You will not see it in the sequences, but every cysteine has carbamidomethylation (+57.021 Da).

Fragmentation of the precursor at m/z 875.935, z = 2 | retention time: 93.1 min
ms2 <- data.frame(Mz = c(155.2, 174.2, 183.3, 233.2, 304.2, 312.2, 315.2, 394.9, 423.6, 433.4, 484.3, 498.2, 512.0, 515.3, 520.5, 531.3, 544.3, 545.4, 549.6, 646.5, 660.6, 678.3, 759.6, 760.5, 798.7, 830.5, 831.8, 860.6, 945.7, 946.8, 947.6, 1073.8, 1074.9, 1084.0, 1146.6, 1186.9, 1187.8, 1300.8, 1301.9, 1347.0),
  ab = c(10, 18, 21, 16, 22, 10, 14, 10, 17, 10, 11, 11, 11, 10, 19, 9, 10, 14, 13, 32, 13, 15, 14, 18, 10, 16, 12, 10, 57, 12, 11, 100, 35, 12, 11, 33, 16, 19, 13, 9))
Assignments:
| m/z | ion |
|---|---|
| 545.4 | y4 |
| 646.5 | y5 +T |
| 759.6 | y6 +L |
| 830.5 | y7 +A |
| 945.7 | y8 +D |
| 1073.8 | y9 +Q |
| 1186.9 | y10 +L |
| 1300.8 | y11 +N |
| 678.3 | b6 |
| 233.2 | b2-H2O |
| 433.4 | b4-H2O |
| 660.6 | b6-H2O |
| 304.2 | y2 or b3-H2O |
| 946.8 | y8 13C |
| 1074.9 | y9 13C |
| 1187.8 | y10 13C |
| 1301.9 | y11 13C |
Best candidate: YSAENLQDALTQIER
Probability correct: 99%
Chemical formula: C74H119N21O28
Calculated monoisotopic mass: 1749.8533 Da
Share of listed intensity explained: 60%
Protein: DUF403 domain-containing protein (DR_2041, Q9RST2)
Species: Deinococcus radiodurans
Order taken from the database: Y1-E4, Q12-R15

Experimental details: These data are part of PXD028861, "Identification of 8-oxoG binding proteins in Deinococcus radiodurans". Source organism: Deinococcus radiodurans R1 = ATCC 13939 = DSM 20539. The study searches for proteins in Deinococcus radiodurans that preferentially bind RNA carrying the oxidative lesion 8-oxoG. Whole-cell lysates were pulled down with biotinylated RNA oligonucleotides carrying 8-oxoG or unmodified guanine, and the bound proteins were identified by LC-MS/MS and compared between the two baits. Recorded for this sample: strain: R1 (ATCC 13939); material: whole-cell lysate; genotype: wild type; treatment: 8-oxoG-modified RNA bait; medium: TGY; time: harvested at OD600 0.8; extract: RNA affinity pull-down eluate. Enzyme: trypsin. For these spectra the fragmentation method was HCD. Fragment masses are of low resolution, good to about 0.5 m/z.